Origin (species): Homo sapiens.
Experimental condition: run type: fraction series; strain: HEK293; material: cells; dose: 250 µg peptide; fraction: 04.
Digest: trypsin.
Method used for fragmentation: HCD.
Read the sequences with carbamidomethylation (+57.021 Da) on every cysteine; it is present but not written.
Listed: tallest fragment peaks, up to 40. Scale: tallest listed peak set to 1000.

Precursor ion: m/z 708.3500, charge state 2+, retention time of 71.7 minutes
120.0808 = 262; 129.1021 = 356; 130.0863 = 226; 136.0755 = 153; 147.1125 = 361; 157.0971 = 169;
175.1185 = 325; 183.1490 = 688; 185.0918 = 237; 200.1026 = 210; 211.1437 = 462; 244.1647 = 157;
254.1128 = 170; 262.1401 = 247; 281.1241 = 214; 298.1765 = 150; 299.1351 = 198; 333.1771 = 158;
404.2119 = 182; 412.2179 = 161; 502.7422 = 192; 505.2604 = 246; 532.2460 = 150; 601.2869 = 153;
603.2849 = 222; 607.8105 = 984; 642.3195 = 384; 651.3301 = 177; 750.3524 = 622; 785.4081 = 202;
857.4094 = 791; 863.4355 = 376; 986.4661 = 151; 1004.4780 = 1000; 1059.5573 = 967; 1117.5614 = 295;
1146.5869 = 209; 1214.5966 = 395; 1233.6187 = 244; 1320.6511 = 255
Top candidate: [+43.0058]-ASPLFSQHTAADK
Reliability: high
Mods: carbamylation on the N-terminus | Monoisotopic mass: 1414.6841 Da | Mass error: +1.0 ppm | Protein: Pre-rRNA-processing protein TSR1 homolog (TSR1, Q2NL82) | Order not fixed by the main ion series: S6-Q7
Peaks accounted for:
Imm-F	120.0808
y(1)-H2O	129.1021
y(1)-NH3	130.0863
y(1)	147.1125
int SP-CO	157.0971
int PL-CO	183.1490
int SP	185.0918
int PL	211.1437
y(2)	262.1401
b(3)-H2O	281.1241
int SPL	298.1765
b(3)	299.1351
y(3)	333.1771
y(4)	404.2119
b(4)	412.2179
y(9)^2+	502.7422
y(5)	505.2604
y(11)^2+	607.8105
y(6)	642.3195
y(12)^2+	651.3301
y(8)	857.4094
y(9)-H2O	986.4661
y(9)	1004.4780
y(10)	1117.5614